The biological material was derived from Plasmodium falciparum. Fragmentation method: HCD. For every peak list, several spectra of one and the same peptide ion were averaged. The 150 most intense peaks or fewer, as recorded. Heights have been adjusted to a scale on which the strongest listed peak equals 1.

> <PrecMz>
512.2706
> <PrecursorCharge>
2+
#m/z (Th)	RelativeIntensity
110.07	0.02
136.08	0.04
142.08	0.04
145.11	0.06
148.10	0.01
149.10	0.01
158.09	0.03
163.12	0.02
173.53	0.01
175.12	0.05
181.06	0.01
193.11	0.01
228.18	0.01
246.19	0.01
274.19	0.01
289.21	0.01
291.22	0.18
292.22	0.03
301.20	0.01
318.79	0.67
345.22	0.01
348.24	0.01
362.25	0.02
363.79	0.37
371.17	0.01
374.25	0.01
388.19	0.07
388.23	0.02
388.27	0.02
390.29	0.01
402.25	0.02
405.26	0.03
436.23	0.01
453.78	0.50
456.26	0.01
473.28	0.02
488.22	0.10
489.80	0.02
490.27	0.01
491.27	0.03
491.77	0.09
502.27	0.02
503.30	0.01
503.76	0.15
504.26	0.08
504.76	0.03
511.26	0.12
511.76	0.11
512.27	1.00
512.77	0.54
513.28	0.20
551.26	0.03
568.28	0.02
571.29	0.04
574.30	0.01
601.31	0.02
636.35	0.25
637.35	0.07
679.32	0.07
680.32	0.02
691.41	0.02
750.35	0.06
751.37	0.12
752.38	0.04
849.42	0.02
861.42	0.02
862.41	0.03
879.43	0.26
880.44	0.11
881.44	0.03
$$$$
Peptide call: [iTRAQ4plex]-QDYQAVR
Assignment confidence: 99%
Lower-ranked matches: none in contention
Chemical formula: C41[13C]3H70N13[15N]O14; Intensity explained: 49%; Residues the ladder does not order: none
Ion assignments: 136.08 imm Y, 145.11 whole tag, 158.09 y1-NH3, 175.12 y1, 274.19 y2, 345.22 y3, 371.17 b2-NH3, 388.19 b2, 456.26 y4-NH3, 473.28 y4, 503.76 p-NH3 2+, 504.26 p-NH3 2+ 13C, 504.76 p-NH3 2+ 13C2, 512.27 p 2+, 512.77 p 2+ 13C, 513.28 p 2+ 13C2, 551.26 b3, 636.35 y5, 637.35 y5 13C, 679.32 b4, 680.32 b4 13C, 750.35 b5, 751.37 y6, 752.38 y6 13C, 849.42 b6